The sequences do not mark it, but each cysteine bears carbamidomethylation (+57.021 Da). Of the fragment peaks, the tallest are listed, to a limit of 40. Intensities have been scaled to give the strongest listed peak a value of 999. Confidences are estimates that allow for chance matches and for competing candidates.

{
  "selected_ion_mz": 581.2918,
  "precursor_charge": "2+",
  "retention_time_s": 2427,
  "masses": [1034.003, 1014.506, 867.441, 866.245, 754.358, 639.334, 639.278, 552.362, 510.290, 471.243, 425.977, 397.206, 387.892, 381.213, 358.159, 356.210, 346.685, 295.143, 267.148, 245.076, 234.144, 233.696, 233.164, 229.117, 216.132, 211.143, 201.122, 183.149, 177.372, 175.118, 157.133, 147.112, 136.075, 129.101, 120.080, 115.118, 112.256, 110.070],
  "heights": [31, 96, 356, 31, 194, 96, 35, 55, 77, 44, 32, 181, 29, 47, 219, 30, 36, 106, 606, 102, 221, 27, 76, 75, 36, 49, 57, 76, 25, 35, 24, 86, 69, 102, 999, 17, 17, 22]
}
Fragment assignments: y(1) = 147.112 | y(2) = 234.144 | y(3) = 397.206 | y(4) = 510.290 | y(5) = 639.334 | y(6) = 754.358 | y(7) = 867.441 | y(8) = 1014.506 | b(2) = 295.143 | y(1)-H2O = 129.101 | y(2)-H2O = 216.132 | a(2) = 267.148 | int LD-CO = 201.122 | int LD = 229.117 | int DE = 245.076 | int LDE = 358.159 | int LDEL = 471.243 | immonium F = 120.080 | immonium Y = 136.075
Best candidate: FFLDELYSK, probability 0.99
PTMs: none
Chemical formula: C57H80N10O16
Mass error: -5.4 ppm
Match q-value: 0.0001
Protein match: Uncharacterized protein (Fjoh_3571, A5FDY8)
Species: Flavobacterium johnsoniae
Order not fixed by the main ion series: none

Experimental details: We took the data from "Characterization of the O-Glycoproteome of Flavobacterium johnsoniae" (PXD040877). Sample origin: Flavobacterium johnsoniae UW101. Digestion was done with trypsin. Instrument = Orbitrap Fusion Lumos.